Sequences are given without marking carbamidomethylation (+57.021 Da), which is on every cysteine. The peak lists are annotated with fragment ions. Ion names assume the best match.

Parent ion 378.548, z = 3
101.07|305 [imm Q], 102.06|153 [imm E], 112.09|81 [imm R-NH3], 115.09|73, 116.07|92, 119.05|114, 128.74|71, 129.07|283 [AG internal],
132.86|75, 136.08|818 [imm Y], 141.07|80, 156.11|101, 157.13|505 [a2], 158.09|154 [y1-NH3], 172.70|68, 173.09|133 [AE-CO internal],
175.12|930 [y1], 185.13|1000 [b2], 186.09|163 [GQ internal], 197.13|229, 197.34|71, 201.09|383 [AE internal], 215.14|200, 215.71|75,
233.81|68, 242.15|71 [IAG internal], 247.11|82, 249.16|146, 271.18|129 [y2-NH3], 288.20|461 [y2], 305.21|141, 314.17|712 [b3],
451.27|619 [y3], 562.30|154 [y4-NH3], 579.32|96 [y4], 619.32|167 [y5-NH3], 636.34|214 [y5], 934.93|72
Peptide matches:
#1 LAEIAGQYLR [weak]
#2 IAEIAGQYLR [weak]
The sequence fits with Ile and with Leu.
Measured neutral mass: 1132.622 Da

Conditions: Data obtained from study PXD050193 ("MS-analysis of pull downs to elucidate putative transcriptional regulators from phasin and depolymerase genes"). Organism of origin: Cupriavidus necator H16. The enzyme used for digestion was trypsin. Source instrument: Q Exactive HF. Multiply charged fragments may be listed at their singly charged m/z, since the data were charge-deconvoluted.